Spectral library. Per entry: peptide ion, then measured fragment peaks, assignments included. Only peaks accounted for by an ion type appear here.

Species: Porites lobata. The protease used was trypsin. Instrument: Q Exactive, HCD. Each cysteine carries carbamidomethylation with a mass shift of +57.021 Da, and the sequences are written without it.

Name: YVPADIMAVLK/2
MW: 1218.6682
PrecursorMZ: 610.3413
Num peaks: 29
86.0970 50 imm. L/I
104.0533 5 imm. M
129.1023 11 y1-H2O
130.0863 7 y1-NH3
136.0757 82 imm. Y
141.1023 30 internal PA-CO
143.1180 3 internal AV-CO
147.1128 20 y1
169.0971 28 internal PA
171.1129 3 internal AV
235.1441 100 a2
245.1288 3 b2-H2O
260.1966 10 y2
263.1392 17 b2
284.1240 19 internal PAD
302.1531 3 internal MAV
359.2649 3 y3
397.2079 9 internal PADI
415.2366 3 internal IMAV
430.3026 6 y4
431.1960 5 internal ADIM
479.2755 91 y9(2+)
528.2477 3 b5-H2O
561.3424 7 y5
599.2855 14 internal PADIMA
674.4249 7 y6
789.4536 29 y7
860.4904 25 y8
957.5433 37 y9
Probability correct: 0.99

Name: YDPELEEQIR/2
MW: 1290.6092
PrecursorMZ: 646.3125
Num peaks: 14
136.0756 28 imm. Y
175.1188 14 y1
251.1025 18 a2
279.0974 13 b2
340.1866 13 internal PEL
399.2350 6 y3-NH3
416.2604 6 y3
498.2603 10 y8-H2O(2+)
507.2664 100 y8(2+)
545.3048 15 y4
674.3468 28 y5
787.4301 54 y6
916.4726 24 y7
1013.5250 29 y8
Probability correct: 0.99

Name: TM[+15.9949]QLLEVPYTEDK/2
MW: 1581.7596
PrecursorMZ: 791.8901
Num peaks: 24
129.1023 13 y1-H2O
130.0863 7 y1-NH3
136.0757 14 imm. Y
147.1128 11 y1
185.0920 16 b2-CH4SO
244.1276 7 y2-H2O
249.0902 45 b2
262.1396 13 y2
313.1488 10 b3-CH4SO
377.1488 50 b3
389.1848 8 internal M[+15.9949]QL
462.2382 9 a4
490.2327 22 b4
492.2300 16 y4
606.2399 12 internal PYTED
734.3330 7 y6-H2O
752.3456 100 y6
851.4131 26 y7
980.4575 27 y8
1074.5215 11 b9-NH3
1093.5405 38 y9
1206.6241 15 y10
1317.6581 8 y11-NH3
1334.6855 9 y11
Probability correct: 0.99

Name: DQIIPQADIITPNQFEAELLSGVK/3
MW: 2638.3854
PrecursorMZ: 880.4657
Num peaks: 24
244.0927 100 b2
297.1558 11 internal PQA
340.1627 12 internal PNQ
357.1766 70 b3
390.2346 14 y4
412.1823 41 internal PQAD
470.2610 15 b4
503.3186 7 y5
525.2671 23 internal PQADI
616.4030 8 y6
638.3508 19 internal PQADII
716.3782 21 y13(2+)
716.8787 22 y13(2+) iso1
745.4445 6 y7
766.9025 14 y14(2+)
816.4803 11 y8
945.5239 15 y9
994.5208 6 b9
1085.5697 9 y20(2+)
1092.5913 16 y10
1334.6915 6 y12
1431.7463 45 y13
1532.7948 16 y14
1645.8783 9 y15
Probability correct: 0.98